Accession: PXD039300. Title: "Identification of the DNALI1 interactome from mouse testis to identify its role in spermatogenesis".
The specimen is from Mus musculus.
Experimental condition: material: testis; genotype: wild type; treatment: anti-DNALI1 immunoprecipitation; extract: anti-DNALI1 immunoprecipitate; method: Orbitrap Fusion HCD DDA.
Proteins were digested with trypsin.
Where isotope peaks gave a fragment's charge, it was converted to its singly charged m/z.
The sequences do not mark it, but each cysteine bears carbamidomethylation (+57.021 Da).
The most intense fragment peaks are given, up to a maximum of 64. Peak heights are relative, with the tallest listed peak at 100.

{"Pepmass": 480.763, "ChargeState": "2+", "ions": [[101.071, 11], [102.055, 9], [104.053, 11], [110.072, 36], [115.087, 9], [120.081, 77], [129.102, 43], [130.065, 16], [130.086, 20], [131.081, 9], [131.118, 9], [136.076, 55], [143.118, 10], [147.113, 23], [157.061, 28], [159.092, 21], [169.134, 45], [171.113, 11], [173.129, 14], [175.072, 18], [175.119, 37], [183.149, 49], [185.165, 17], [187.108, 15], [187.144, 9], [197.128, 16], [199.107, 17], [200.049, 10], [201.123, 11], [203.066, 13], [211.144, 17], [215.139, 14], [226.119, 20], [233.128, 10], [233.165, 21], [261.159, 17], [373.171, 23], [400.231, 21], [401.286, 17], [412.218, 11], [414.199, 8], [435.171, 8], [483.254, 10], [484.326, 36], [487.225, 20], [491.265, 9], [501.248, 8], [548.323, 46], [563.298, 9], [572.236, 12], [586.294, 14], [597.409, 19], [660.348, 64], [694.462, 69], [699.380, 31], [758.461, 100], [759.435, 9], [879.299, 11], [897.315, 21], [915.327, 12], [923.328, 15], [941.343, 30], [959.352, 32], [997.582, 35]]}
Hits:
  SDPIM[+15.9949]LLR (prob. 95%)
Elemental formula: C41H73N11O13S
Share of listed intensity explained: 25%
Cleavages seen: 4 of 7
Protein: Pyruvate dehydrogenase E1 component subunit alpha, testis-specific form, mitochondrial (Pdha2, P35487)
Residues: 315-322
Species: Mus musculus
Measured neutral mass: 959.511 Da
Peak annotations:
  104.053 imm(M)
  175.072 a_2
  175.119 y_1
  203.066 b_2
  401.286 y_3
  484.326 y_4-CH4SO
  548.323 y_4
  597.409 y_5-CH4SO
  694.462 y_6-CH4SO
  758.461 y_6